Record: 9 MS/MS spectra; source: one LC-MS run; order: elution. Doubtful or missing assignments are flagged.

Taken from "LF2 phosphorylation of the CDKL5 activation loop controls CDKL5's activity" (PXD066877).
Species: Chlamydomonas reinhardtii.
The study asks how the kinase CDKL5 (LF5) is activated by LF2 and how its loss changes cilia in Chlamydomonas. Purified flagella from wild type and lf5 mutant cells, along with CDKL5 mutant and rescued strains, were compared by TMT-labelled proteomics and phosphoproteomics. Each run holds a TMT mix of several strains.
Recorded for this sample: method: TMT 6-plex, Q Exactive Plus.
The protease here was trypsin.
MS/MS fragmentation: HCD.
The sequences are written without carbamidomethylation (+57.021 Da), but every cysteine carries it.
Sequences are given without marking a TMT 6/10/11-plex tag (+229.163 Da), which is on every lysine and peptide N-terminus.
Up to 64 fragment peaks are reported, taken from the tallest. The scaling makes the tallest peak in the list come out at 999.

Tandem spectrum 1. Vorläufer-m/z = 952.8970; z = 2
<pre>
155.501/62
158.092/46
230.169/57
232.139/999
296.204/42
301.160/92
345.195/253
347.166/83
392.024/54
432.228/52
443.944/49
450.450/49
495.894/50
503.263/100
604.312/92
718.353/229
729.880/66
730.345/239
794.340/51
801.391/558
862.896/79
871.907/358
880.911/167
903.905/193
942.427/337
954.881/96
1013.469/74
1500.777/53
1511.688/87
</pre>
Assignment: DSATNT[+79.9663]PDNSVM[+15.9949]N[+0.9840]GR - favoured, 80%
Explained peaks: 158.092: y1-NH3, 230.169: cleaved tag, 232.139: y2, 345.195: b1, 347.166: y3, 432.228: b2, 503.263: b3, 604.312: b4, 718.353: b5, 730.345: y7-CH4SO, 794.340: y7, 801.391: b6-H3PO4, 903.905: p-H3PO4²⁺, 942.427: y9-CH4SO, 1013.469: b8-H3PO4

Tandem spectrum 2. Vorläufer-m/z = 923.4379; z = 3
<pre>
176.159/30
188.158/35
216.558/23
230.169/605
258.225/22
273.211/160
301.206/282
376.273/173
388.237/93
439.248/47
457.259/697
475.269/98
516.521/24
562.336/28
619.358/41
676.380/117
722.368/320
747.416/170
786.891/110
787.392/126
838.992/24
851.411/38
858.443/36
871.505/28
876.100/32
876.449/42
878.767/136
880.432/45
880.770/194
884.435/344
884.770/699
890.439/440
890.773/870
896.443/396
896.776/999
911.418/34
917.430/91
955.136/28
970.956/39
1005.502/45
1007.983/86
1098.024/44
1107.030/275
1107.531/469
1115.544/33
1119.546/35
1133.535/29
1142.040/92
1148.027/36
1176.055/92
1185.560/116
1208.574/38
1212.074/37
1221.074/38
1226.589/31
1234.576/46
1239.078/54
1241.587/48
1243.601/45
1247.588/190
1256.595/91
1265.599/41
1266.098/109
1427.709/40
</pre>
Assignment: ASSPT[+79.9663]GQQEEPARNEEAGGGEK as its M+1 isotope - uncertain, 60%; ASS[+79.9663]PTGQQEEPARNEEAGGGEK as its M+1 isotope - outside chance, 35%
Explained peaks (best match): 230.169: cleaved tag, 273.211: a1, 301.206: b1, 376.273: y1, 388.237: b2, 457.259: b3-H2O, 475.269: b3, 562.336: y3, 619.358: y4, 676.380: y5, 722.368: y12²⁺, 747.416: y6, 786.891: y13²⁺, 787.392: y13²⁺ M+1, 851.411: y14²⁺, 858.443: y7-H2O, 890.439: p-H3PO4³⁺, 890.773: p-H3PO4³⁺ M+1, 917.430: p-NH3³⁺, 970.956: y16-NH3²⁺, 1005.502: y8, 1007.983: y17²⁺, 1098.024: y19-H3PO4²⁺, 1119.546: y9, 1226.589: b10-H3PO4

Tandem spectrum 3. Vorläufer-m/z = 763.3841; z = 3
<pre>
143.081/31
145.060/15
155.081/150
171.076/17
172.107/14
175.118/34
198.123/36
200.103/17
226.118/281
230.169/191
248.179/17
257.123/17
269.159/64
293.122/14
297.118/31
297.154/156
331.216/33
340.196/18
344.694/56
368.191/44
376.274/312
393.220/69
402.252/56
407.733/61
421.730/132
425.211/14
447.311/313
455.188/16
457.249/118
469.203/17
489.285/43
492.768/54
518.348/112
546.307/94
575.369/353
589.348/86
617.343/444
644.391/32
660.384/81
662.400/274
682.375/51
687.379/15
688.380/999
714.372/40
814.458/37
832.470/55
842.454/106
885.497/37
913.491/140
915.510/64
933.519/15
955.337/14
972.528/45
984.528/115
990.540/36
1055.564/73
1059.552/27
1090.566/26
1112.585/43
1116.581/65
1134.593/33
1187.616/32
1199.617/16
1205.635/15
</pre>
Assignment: TASGAAPGAAAGSGTS[+79.9663]TSGAAK as its M+1 isotope - favoured, 65%; TASGAAPGAAAGSGTST[+79.9663]SGAAK as its M+1 isotope - outside chance, 20%; TASGAAPGAAAGSGT[+79.9663]STSGAAK as its M+1 isotope - outside chance, 10%
Explained peaks (best match): 143.081: internal-AA, 145.060: internal-SG, 155.081: internal-PG, 200.103: internal-GAA, 226.118: internal-APG, 230.169: cleaved tag, 297.154: internal-GAAP, 331.216: b1, 368.191: internal-PGAAA, 376.274: y1, 402.252: b2, 425.211: internal-PGAAAG, 447.311: y2, 489.285: b3, 518.348: y3, 546.307: b4, 575.369: y4, 589.348: a5, 617.343: b5, 644.391: y5-H2O, 660.384: a6, 662.400: y5, 688.380: b6, 814.458: a8, 832.470: y7-H3PO4, 842.454: b8, 885.497: a9, 913.491: b9, 933.519: y8-H3PO4, 984.528: b10, 990.540: y9-H3PO4, 1055.564: b11, 1112.585: b12, 1134.593: y11-H3PO4, 1199.617: b13, 1205.635: y12-H3PO4

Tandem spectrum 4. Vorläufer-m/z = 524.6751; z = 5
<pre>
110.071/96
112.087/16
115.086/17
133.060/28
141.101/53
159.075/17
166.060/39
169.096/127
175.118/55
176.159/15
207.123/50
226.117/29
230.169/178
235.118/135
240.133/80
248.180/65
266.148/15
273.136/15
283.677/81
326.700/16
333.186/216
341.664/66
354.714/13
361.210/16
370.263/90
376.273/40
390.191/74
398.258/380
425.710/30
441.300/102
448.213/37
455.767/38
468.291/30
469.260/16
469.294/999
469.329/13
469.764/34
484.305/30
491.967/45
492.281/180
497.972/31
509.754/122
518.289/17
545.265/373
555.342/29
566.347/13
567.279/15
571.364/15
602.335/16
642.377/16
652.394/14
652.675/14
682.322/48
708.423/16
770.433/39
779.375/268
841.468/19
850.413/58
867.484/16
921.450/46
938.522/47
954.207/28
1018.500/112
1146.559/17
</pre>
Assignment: PAAPPAGSKS[+79.9663]AGAPAAPHPDTGR - uncertain, 50%; PAAPPAGS[+79.9663]KSAGAPAAPHPDTGR - uncertain, 45%
Explained peaks (best match): 110.071: immonium H, 112.087: immonium R-NH3, 141.101: internal-AP-CO, 159.075: internal-TG, 169.096: internal-AP, 175.118: y1, 207.123: internal-PH-CO, 226.117: internal-PAG, 230.169: cleaved tag, 235.118: internal-PH, 240.133: internal-AAP, 266.148: internal-APP, 273.136: y5²⁺, 333.186: y3, 341.664: y6²⁺, 370.263: a2, 390.191: y7²⁺, 398.258: b2, 425.710: y8²⁺, 441.300: a3, 448.213: y4, 469.294: b3, 509.754: y10²⁺, 545.265: y5, 566.347: b4, 682.322: y6, 779.375: y7, 850.413: y8, 921.450: y9, 1018.500: y10, 1146.559: y12

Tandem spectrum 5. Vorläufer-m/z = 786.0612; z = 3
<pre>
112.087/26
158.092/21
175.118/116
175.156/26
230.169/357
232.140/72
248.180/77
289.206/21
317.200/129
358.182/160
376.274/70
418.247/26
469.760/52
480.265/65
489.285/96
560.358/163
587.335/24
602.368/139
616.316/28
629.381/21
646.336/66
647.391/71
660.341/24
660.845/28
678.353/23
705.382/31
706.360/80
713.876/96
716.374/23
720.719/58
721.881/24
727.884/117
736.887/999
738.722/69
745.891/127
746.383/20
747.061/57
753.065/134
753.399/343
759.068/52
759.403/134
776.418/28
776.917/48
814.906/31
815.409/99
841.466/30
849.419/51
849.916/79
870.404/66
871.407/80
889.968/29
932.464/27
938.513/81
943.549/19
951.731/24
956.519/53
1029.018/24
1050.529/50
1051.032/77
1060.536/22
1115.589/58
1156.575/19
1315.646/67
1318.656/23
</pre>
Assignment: SYPESRPTTAPPDS[+79.9663]PSK as its M+1 isotope - probable, 95%
Explained peaks: 112.087: immonium R-NH3, 230.169: cleaved tag, 289.206: a1, 317.200: b1, 376.274: y1, 469.760: y7-H3PO4²⁺, 480.265: b2, 560.358: y3, 629.381: y4-H3PO4, 660.341: b10²⁺, 660.845: b10²⁺ M+1, 706.360: b4, 753.065: p-H3PO4³⁺, 753.399: p-H3PO4³⁺ M+1, 776.418: y13-H3PO4²⁺, 776.917: y13-H3PO4²⁺ M+1, 814.906: b13²⁺, 815.409: b13²⁺ M+1, 841.466: y6-H3PO4, 849.419: b14-H3PO4²⁺, 849.916: b14-H3PO4²⁺ M+1, 932.464: b6-NH3, 938.513: y7-H3PO4

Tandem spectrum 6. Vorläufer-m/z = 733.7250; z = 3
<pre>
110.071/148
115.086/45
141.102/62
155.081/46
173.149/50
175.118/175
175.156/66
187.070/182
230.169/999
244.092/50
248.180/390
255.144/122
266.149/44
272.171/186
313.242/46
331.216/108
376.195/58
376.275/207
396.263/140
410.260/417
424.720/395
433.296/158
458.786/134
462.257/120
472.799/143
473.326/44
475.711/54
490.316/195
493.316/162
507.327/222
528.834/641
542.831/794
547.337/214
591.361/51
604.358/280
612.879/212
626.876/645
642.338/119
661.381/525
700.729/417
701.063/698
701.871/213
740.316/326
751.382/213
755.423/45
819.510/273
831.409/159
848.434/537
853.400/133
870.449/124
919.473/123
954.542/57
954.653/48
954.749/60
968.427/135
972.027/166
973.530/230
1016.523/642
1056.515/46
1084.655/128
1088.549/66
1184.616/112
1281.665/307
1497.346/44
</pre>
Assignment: TMKPPAPAPPNAS[+79.9663]QPR as its M+1 isotope - secure, 99%
Explained peaks: 175.118: y1, 230.169: cleaved tag, 255.144: y2-NH3, 266.149: internal-PPA, 272.171: y2, 331.216: b1, 376.195: y7-H3PO4²⁺, 410.260: b3²⁺, 424.720: y8-H3PO4²⁺, 458.786: b4²⁺, 462.257: b2, 542.831: b6²⁺, 591.361: b7²⁺, 626.876: b8²⁺, 700.729: p-H3PO4³⁺, 701.063: p-H3PO4³⁺ M+1, 751.382: y7-H3PO4, 819.510: b3, 848.434: y8-H3PO4, 919.473: y9-H3PO4, 1016.523: y10-H3PO4, 1084.655: b6, 1184.616: y12-H3PO4, 1281.665: y13-H3PO4

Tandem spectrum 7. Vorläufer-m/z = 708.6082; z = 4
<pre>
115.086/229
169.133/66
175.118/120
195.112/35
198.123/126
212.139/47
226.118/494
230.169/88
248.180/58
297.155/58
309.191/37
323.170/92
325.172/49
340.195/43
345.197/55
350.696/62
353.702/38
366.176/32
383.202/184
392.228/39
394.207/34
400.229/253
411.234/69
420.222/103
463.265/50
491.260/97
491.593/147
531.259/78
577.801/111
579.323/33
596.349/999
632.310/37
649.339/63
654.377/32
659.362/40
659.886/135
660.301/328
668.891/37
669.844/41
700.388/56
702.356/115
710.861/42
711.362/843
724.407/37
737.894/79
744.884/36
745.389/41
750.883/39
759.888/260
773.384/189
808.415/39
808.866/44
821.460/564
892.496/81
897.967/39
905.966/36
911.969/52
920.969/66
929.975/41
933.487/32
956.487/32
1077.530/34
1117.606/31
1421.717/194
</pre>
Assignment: DGEELPQRPST[+79.9663]PPPQAPQPVPQR as its M+1 isotope - probable, 95%
Explained peaks: 175.118: y1, 195.112: internal-PP, 198.123: internal-PQ-CO, 226.118: internal-PQ, 230.169: cleaved tag, 297.155: internal-PQA, 323.170: internal-PPQ, 345.197: b1, 383.202: y3-NH3, 394.207: internal-PPQA, 400.229: y3, 411.234: y7²⁺, 420.222: internal-PPPQ, 491.260: internal-PPPQA, 531.259: b3, 577.801: b8²⁺, 579.323: y5-NH3, 596.349: y5, 632.310: a4, 660.301: b4, 669.844: b10²⁺, 711.362: b11-H3PO4²⁺, 724.407: y6, 745.389: a5, 759.888: b12-H3PO4²⁺, 773.384: b5, 808.415: b13-H3PO4²⁺, 821.460: y7, 892.496: y8, 920.969: b15-H3PO4²⁺, 956.487: b16-H3PO4²⁺, 1117.606: y10, 1421.717: b11-H3PO4

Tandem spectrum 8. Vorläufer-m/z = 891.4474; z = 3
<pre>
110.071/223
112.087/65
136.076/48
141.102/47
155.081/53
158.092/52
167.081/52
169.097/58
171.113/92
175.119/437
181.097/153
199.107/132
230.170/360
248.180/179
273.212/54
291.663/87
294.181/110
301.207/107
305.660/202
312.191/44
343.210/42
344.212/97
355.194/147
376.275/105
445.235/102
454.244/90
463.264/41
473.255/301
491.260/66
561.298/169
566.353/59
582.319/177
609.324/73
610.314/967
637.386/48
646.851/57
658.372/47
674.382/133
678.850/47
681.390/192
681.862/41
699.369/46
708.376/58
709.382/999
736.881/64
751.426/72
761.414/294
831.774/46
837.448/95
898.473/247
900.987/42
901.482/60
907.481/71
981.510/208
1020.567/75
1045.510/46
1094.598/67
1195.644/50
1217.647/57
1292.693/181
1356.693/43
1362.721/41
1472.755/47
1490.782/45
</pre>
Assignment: NEHVPTLQS[+79.9663]PTLM[+15.9949]HSLGTLDR as its M+1 isotope - secure, 99%
Explained peaks: 110.071: immonium H, 112.087: immonium R-NH3, 158.092: y1-NH3, 171.113: internal-LG, 175.119: y1, 181.097: internal-PT-H2O, 199.107: internal-PT, 230.170: cleaved tag, 294.181: internal-PTL-H2O, 305.660: b3²⁺, 312.191: internal-PTL, 344.212: b1, 355.194: b4²⁺, 445.235: b6-H2O²⁺, 454.244: b6²⁺, 473.255: b2, 561.298: y5, 582.319: a3, 609.324: b9-H3PO4²⁺, 610.314: b3, 646.851: y12-CH4SO²⁺, 674.382: y6, 678.850: y12²⁺, 681.390: a4, 708.376: b11-H3PO4²⁺, 709.382: b4, 761.414: y7, 898.473: y8, 907.481: b6, 981.510: y9-CH4SO, 1020.567: b7, 1045.510: y9, 1094.598: y10-CH4SO, 1195.644: y11-CH4SO, 1217.647: b9-H3PO4, 1292.693: y12-CH4SO, 1356.693: y12

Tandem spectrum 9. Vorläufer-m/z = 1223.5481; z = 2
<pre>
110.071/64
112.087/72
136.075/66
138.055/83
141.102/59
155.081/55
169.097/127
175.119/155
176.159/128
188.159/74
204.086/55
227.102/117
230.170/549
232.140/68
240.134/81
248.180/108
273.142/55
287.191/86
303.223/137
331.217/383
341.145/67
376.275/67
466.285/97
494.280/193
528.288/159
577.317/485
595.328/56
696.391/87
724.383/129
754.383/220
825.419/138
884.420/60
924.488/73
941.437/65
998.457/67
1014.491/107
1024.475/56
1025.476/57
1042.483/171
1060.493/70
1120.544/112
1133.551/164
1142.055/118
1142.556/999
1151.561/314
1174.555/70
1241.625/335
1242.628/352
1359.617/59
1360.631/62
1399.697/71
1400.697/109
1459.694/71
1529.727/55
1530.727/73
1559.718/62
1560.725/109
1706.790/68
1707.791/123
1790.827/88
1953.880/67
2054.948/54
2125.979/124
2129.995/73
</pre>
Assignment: TYT[+79.9663]FCGTPGYVAPENVM[+15.9949]GR as its M+1 isotope - probable, 85%; TYTFCGT[+79.9663]PGYVAPENVM[+15.9949]GR as its M+1 isotope - outside chance, 15%
Explained peaks (best match): 112.087: immonium R-NH3, 136.075: immonium Y, 175.119: y1, 230.170: cleaved tag, 232.140: y2, 303.223: a1, 331.217: b1, 341.145: internal-PEN, 466.285: a2, 494.280: b2, 528.288: y5-CH4SO, 577.317: b3-H3PO4, 724.383: b4-H3PO4, 754.383: y7-CH4SO, 825.419: y8-CH4SO, 884.420: b5-H3PO4, 924.488: y9-CH4SO, 941.437: b6-H3PO4, 1042.483: b7-H3PO4, 1241.625: y12-CH4SO, 1242.628: y12-CH4SO M+1, 1359.617: b10-H3PO4, 1360.631: b10-H3PO4 M+1, 1399.697: y14-CH4SO, 1400.697: y14-CH4SO M+1, 1529.727: b12-H3PO4, 1530.727: b12-H3PO4 M+1, 1559.718: y15-CH4SO, 1560.725: y15-CH4SO M+1, 1706.790: y16-CH4SO, 1707.791: y16-CH4SO M+1